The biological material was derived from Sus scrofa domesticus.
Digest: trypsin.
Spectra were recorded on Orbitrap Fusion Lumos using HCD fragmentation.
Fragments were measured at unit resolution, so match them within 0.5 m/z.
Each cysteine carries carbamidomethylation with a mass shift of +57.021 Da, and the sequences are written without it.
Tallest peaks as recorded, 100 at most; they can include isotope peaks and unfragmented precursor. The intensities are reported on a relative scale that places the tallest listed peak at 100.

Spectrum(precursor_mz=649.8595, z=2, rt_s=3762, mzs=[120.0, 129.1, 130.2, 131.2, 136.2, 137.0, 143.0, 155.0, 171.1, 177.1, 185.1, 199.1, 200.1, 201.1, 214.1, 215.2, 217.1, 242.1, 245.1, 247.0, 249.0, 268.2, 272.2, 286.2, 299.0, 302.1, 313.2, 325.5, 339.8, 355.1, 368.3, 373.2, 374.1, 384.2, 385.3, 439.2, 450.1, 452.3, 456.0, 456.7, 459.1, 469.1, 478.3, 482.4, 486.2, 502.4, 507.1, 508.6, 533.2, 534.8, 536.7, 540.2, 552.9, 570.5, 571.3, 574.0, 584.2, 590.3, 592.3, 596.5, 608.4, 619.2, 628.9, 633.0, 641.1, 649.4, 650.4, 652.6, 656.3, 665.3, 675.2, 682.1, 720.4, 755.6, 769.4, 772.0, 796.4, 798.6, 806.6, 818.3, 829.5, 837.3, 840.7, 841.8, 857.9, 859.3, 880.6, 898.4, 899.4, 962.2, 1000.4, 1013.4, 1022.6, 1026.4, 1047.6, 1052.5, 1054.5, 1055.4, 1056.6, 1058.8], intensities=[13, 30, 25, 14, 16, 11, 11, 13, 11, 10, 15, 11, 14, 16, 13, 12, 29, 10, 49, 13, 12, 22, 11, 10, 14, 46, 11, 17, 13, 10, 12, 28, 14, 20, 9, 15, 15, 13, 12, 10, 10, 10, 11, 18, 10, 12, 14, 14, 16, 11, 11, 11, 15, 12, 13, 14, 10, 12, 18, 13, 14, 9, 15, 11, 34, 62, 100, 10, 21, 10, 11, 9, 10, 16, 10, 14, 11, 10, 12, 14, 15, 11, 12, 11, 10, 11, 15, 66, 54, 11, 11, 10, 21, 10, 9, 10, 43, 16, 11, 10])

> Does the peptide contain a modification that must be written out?
Yes. On the peptide: a heavy SILAC label on K12.

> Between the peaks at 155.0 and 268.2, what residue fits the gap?
It works out to 113.2, which fits leucine or isoleucine (L/I) (residue mass 113.1).

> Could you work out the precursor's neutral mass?
It comes to 1297.704 Da, via (m/z − 1.00728) × 2.

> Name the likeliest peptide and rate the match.
DEGVELFAIGIK[Label:13C(6)15N(2)] (99%)

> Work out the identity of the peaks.
immonium F (120.0) | y1 (155.0) | a2 (217.1) | b2 (245.1) | y2 (268.2) | b3 (302.1) | a4 (373.2) | p-18^2+ (641.1) | y6 (656.3) | y7 (769.4) | y8 (898.4) | b10-18 (1013.4) | y10 (1054.5) | y10 isotope (1055.4)

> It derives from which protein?
Collagen alpha-1(XII) chain (COL12A1, A0A4X1UX90), residues 1326 to 1337; it is shared, with other genes numbering 1.